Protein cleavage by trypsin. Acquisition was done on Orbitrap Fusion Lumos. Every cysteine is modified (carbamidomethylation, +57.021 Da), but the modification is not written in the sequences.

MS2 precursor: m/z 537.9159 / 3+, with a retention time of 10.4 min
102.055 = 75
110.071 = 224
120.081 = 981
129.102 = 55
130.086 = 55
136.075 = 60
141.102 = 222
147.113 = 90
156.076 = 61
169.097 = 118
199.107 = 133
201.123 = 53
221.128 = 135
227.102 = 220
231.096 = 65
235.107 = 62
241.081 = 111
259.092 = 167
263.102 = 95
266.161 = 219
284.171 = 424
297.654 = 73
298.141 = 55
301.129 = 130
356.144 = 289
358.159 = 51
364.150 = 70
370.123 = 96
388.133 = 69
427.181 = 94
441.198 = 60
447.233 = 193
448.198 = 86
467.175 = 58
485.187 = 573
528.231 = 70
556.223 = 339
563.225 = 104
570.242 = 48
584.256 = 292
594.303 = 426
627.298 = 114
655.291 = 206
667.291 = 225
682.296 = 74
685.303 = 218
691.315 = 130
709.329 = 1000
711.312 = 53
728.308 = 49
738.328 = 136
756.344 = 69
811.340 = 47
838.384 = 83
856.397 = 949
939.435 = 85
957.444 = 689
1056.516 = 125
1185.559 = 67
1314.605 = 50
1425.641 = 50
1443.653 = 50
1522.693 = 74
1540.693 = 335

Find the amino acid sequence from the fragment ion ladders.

The uncharged mass of the precursor at m/z 537.9159 (3+) is 1610.726 Da.

Beginning at water plus a proton (19.018), read the y ions from the C-terminus:
y1 147.113: +128.095 = K
y2 284.171: +137.058 = H
y3 447.233: +163.062 = Y
y4 594.303: +147.070 = F
y5 709.329: +115.026 = D
y6 856.397: +147.068 = F
y7 957.444: +101.047 = T
y8 1056.516: +99.072 = V
y9 1185.559: +129.043 = E
y10 1314.605: +129.046 = E
y11 1443.653: +129.048 = E
y12 1540.693: +97.040 = P
Last y -> MH+ (whole peptide): 71.04 = A

Start at 1.007 (a proton) and follow the b series from the N-terminus:
b2 169.097: +168.090 = a gap (could be A + P, in either order)
b3 298.141: +129.044 = E
b4 427.181: +129.040 = E
b5 556.223: +129.042 = E
b6 655.291: +99.068 = V
b7 756.344: +101.053 = T

matched_peptide = APEEEVTFDFYHK; calculated_mass = 1610.725 Da.

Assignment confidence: confident, 99%
Fragment ions: {"102.06": "imm E", "110.07": "imm H", "120.08": "imm F", "129.10": "y1-H2O", "130.09": "y1-NH3", "136.08": "imm Y", "141.10": "a2", "147.11": "y1", "169.10": "b2", "199.11": "internal PE-CO", "201.12": "internal VT", "227.10": "internal PE", "231.10": "internal EE-CO", "235.11": "internal FD-CO", "241.08": "internal EE-H2O", "259.09": "internal EE", "263.10": "internal FD", "266.16": "y2-H2O", "284.17": "y2", "297.65": "y4(2+)", "298.14": "b3", "301.13": "internal YH", "356.14": "internal PEE", "358.16": "internal EEV", "364.15": "internal TFD", "370.12": "internal EEE-H2O", "388.13": "internal EEE", "427.18": "b4", "447.23": "y3", "448.20": "internal FYH", "485.19": "internal PEEE", "528.23": "a5", "556.22": "b5", "563.23": "internal DFYH", "584.26": "internal PEEEV", "594.30": "y4", "627.30": "a6", "655.29": "b6", "685.30": "internal PEEEVT", "691.32": "y5-H2O", "709.33": "y5", "738.33": "b7-H2O", "756.34": "b7", "838.38": "y6-H2O", "856.40": "y6", "939.44": "y7-H2O", "957.44": "y7", "1056.52": "y8", "1185.56": "y9", "1314.61": "y10", "1425.64": "y11-H2O", "1443.65": "y11", "1522.69": "y12-H2O", "1540.69": "y12"}